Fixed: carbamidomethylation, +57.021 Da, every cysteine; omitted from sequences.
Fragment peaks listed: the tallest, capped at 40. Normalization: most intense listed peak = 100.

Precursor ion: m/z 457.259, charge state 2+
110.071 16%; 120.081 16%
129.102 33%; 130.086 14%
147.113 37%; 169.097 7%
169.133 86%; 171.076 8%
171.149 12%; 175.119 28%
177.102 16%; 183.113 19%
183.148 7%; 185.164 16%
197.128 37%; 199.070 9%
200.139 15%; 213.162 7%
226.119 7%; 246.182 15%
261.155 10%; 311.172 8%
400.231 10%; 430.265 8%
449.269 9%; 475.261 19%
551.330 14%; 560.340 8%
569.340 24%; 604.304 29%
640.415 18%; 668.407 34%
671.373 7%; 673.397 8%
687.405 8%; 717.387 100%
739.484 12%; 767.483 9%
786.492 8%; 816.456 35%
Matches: {"PVLETAQR": "very strong"}
PTMs: none; Molecular formula: C39H68N12O13; Theoretical neutral mass: 912.5029 Da; Matched intensity: 46%; Cleavages seen: 5 of 7; Precursor neutral mass: 912.503 Da
Ion assignments: a2 169.133; y1 175.119; int. VL-CO 185.164; b2 197.128; int. VL 213.162; y4 475.261; y5 604.304; y6 717.387; y7 816.456

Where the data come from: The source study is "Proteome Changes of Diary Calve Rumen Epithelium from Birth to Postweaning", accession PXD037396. The sample is from Bos taurus. The peptides result from digestion with trypsin. Spectra were acquired by HCD fragmentation; the instrument was Q Exactive HF.